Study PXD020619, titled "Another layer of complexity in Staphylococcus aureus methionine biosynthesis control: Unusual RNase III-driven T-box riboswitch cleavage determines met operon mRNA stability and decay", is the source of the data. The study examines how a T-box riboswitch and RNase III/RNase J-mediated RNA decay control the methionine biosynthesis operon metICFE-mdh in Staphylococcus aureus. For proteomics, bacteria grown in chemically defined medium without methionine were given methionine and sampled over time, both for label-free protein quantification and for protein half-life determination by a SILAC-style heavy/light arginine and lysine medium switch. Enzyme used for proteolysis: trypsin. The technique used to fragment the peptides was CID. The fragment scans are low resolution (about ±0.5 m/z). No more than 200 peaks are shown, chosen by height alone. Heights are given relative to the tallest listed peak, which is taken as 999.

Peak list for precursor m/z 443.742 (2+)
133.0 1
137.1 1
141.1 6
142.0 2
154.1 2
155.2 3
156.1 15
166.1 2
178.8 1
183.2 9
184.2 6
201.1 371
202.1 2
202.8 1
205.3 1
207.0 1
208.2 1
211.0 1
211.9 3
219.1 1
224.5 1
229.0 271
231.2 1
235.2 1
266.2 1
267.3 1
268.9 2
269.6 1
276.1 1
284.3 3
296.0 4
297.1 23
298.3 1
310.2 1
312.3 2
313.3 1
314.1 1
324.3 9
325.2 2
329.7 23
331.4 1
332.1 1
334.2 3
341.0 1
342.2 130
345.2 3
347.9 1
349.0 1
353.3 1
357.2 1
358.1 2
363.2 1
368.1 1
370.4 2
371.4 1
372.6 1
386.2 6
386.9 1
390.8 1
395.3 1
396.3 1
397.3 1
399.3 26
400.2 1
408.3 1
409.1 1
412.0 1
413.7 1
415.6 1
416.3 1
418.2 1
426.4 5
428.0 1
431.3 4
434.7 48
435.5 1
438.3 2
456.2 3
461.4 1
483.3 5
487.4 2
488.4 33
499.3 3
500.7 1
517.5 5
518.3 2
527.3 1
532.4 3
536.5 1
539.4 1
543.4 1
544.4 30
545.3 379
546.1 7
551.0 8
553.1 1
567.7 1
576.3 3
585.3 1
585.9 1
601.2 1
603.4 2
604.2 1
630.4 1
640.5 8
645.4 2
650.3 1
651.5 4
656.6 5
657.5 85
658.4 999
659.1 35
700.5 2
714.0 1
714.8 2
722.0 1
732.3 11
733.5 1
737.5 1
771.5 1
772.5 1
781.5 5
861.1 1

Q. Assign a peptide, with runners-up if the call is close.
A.
* DILGGFEK(+8) 99%

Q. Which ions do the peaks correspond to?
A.
| m/z | ion |
|---|---|
| 201.1 | a2 |
| 229.0 | b2 |
| 329.7 | y6^2 |
| 342.2 | b3 |
| 399.3 | b4 |
| 400.2 | b4+i |
| 434.7 | precursor-H2O^2 |
| 488.4 | y4 |
| 545.3 | y5 |
| 658.4 | y6 |

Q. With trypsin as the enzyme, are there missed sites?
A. No missed cleavages.

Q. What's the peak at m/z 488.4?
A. The peak at m/z 488.4 is y4: the last 4 residues (GFEK), charge 1+.

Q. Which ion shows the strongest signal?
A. The ion at m/z 658.4 is y6, corresponding to the last 6 residues (LGGFEK), charge 1+.